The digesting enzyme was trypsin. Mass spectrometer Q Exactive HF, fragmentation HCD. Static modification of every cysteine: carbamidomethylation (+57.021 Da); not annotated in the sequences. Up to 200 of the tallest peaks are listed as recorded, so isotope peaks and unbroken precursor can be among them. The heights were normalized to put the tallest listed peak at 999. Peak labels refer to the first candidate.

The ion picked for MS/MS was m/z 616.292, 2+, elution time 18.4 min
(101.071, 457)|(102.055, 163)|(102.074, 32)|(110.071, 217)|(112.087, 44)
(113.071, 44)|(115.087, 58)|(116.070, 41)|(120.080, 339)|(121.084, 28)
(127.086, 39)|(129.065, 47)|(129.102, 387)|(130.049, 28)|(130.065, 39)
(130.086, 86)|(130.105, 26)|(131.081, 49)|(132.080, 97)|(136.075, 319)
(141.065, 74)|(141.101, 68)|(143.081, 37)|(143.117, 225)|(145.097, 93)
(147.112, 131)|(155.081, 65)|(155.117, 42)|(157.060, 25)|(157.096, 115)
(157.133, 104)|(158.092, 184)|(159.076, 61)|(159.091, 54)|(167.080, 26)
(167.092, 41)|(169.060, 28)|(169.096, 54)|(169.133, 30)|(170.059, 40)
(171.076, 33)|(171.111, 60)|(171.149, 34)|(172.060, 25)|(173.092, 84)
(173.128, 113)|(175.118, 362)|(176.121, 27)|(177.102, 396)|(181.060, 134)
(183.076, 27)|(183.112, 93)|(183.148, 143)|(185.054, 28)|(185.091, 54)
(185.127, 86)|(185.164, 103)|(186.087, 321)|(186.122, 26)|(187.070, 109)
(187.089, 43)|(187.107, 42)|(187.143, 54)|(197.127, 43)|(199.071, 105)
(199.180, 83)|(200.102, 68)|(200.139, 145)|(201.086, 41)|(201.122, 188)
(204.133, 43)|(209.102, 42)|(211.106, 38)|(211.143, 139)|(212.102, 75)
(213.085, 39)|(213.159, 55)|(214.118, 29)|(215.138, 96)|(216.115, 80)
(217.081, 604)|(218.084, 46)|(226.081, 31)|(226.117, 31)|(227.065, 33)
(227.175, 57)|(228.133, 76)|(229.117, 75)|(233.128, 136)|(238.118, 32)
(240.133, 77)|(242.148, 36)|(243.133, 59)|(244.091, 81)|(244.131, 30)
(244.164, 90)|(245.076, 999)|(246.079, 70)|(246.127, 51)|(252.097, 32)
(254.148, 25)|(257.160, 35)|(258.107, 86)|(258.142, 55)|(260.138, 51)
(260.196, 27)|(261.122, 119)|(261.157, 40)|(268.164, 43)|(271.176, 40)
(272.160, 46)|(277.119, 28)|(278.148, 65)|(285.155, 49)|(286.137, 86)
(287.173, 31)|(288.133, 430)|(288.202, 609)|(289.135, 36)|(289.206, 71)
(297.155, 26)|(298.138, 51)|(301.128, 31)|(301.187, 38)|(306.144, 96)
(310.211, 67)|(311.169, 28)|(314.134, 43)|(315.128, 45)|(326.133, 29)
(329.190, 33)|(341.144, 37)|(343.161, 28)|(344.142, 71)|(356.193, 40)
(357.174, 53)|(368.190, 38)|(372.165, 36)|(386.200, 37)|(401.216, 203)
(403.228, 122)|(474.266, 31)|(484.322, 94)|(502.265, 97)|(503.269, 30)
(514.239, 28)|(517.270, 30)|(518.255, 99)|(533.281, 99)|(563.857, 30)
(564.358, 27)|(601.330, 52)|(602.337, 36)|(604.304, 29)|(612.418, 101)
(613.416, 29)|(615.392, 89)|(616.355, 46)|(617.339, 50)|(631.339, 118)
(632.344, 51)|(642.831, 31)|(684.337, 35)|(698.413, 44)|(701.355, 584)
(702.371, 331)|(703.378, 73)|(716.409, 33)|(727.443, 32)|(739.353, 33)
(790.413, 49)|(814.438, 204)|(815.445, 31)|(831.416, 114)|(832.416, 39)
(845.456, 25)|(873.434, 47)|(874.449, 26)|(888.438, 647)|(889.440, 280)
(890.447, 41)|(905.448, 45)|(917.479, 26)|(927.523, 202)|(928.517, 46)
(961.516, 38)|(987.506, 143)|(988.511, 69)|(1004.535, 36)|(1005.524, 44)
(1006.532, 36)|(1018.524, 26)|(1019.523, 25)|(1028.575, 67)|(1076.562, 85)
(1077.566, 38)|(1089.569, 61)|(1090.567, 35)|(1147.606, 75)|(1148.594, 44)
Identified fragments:
- 175.118: y1
- 288.202: y2
- 403.228: y3
- 518.255: y4
- 631.339: y5
- 702.371: y6
- 831.416: y7
- 888.438: y8
- 987.506: y9
- 245.076: b2
- 344.142: b3
- 158.092: y1-NH3
- 271.176: y2-NH3
- 386.200: y3-NH3
- 227.065: b2-H2O
- 326.133: b3-H2O
- 217.081: a2
- 258.107: int GEA
- 286.137: int EVG
- 357.174: int VGEA
- 102.055: imm E
- 112.087: imm R-NH3
- 176.121: y1 iso1
- 218.084: a2 iso1
- 246.079: b2 iso1
- 289.206: y2 iso1
- 632.344: y5 iso1
- 703.378: y6 iso1
- 832.416: y7 iso1
- 889.440: y8 iso1
- 890.447: y8 iso2
- 988.511: y9 iso1
Likeliest peptide: DEVGEAIDDLR (99%)
Mods: none | Calculated mass: 1230.5728 Da | Measured neutral mass: 1230.569 Da | Order not shown by the fragments: D1-E2